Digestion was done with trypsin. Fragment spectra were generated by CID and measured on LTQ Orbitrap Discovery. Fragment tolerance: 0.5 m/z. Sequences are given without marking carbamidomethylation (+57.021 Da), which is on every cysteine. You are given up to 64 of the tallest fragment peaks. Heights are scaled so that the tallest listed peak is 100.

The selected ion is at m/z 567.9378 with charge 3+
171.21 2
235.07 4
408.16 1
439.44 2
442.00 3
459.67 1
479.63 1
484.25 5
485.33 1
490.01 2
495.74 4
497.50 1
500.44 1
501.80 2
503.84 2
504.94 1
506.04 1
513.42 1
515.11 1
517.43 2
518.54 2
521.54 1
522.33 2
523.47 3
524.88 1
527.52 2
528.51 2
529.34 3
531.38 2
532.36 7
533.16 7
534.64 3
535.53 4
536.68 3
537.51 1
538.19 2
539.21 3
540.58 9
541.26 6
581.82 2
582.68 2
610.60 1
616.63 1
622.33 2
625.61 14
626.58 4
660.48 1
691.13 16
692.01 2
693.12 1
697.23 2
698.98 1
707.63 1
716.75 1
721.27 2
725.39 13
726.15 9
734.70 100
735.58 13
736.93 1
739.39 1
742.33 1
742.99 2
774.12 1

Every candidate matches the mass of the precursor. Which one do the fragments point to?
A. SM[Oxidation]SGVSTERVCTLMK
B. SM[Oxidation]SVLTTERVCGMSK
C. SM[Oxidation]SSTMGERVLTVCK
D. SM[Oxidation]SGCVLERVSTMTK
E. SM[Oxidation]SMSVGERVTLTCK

Answer: E

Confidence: probable
Could also be: SMSM[Oxidation]SVGERVTLTCK, unlikely
Identified fragments for the first candidate: b2+ = 235.07, b10++ = 540.58, y10++ = 581.82, y5+ = 622.33, y11++ = 625.61, y12++ = 691.13, y13-H2O++ = 725.39, y13++ = 734.70